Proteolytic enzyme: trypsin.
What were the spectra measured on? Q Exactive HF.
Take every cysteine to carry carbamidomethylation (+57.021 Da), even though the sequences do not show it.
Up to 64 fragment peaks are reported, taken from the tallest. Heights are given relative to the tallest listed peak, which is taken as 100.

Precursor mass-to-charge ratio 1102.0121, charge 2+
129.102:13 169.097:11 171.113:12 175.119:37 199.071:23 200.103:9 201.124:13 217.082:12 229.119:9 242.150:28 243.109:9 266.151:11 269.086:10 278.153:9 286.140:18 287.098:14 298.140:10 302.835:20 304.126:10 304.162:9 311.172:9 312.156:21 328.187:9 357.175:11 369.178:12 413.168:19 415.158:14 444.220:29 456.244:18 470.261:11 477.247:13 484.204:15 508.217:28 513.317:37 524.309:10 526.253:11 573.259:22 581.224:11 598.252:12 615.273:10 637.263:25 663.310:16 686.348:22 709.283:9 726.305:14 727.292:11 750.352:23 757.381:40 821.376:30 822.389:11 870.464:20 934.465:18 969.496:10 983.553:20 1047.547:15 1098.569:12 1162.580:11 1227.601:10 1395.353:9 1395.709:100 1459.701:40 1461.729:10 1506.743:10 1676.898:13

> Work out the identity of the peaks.
y1+: 175.119
y2+: 304.162
y4+: 508.217
y5+: 637.263
y6+: 750.352
y7+: 821.376
y8+: 934.465
y9+: 1047.547
y10+: 1162.580
y13+: 1459.701
b2+: 217.082
y4-CH4SO+: 444.220
y5-CH4SO+: 573.259
y6-CH4SO+: 686.348
y7-CH4SO+: 757.381
y8-CH4SO+: 870.464
y9-CH4SO+: 983.553
y13-CH4SO+: 1395.709
b2-H2O+: 199.071
b3-H2O+: 312.156
b4-H2O+: 369.178
b5-H2O+: 484.204
b6-H2O+: 598.252
b7-H2O+: 726.305
b7-NH3+: 727.292
int. LGD: 286.140
int. GDN: 287.098
int. PAE: 298.140
int. PAED: 413.168
int. GDNQ: 415.158
int. PAEDL: 526.253

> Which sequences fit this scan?
  ESLGDNQPAEDLLALEGM[Oxidation]ER (99%)

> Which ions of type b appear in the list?
b2.

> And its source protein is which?
Transcription termination/antitermination protein NusA (nusA, B4F2B8, Proteus mirabilis), residues 430 to 449.

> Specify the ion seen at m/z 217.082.
For m/z 217.082, the assignment is b2+: the first 2 residues (ES), charge 1+.

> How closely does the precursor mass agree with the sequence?
Calculated m/z 1102.0128 implies an error of -0.6 ppm.